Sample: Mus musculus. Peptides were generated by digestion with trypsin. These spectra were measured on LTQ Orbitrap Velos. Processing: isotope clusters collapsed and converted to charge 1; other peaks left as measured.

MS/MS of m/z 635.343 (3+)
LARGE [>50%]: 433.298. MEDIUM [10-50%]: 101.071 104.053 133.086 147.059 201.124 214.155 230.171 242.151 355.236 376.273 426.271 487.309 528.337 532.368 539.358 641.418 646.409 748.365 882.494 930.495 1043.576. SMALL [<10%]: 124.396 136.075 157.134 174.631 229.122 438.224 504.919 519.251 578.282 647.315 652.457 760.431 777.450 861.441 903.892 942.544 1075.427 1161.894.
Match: [+229.1629]-LQGLC[+71.0371]DLLTQTENR 99%
Mods: a TMT 6/10/11-plex tag on the N-terminus and propionamide on C5
Formula: C77[13C]4H139N22[15N]O27S
Calculated monoisotopic mass: 1903.0036 Da
Bond coverage: 7 of 13
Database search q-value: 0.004
Protein match: Dystonin (Dst, Q91ZU6)
Organism: Mus musculus
Precursor neutral mass: 1903.007 Da
Assigned peaks: b6 930.495, y6 748.365, b7 1043.576, b4 641.418, b3 528.337, whole tag 230.171, immonium Q 101.071, y4 519.251, y5 647.315, y7 861.441